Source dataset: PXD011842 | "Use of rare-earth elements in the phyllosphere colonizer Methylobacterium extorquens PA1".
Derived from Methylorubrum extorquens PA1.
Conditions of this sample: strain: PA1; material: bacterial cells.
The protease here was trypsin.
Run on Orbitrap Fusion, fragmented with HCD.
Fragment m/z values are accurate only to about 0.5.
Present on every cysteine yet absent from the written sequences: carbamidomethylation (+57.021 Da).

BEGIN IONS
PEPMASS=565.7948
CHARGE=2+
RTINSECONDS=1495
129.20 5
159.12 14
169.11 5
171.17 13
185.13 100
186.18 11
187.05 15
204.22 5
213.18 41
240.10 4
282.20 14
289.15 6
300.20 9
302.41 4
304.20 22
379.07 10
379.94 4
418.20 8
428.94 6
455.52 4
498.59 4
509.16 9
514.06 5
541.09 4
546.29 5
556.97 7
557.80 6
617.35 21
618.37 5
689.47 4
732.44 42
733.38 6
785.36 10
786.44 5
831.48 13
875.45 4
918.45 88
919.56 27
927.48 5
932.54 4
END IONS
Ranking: {"IVSVDAQEGGR": "99%"}
Mods: none
Theoretical neutral mass: 1129.5728 Da
Error: +2.0 ppm
Explained intensity: 70%
Cleavages seen: 8 of 10
Precursor neutral mass: 1129.575 Da
Order taken from the database: G9-R11
Ions assigned:
- 289.15: y3
- 418.20: y4
- 546.29: y5
- 617.35: y6
- 732.44: y7
- 831.48: y8
- 918.45: y9
- 509.16: y10²⁺
- 213.18: b2
- 300.20: b3
- 282.20: b3-H2O
- 185.13: a2
- 556.97: p-H2O²⁺
- 618.37: y6 isotope
- 733.38: y7 isotope
- 919.56: y9 isotope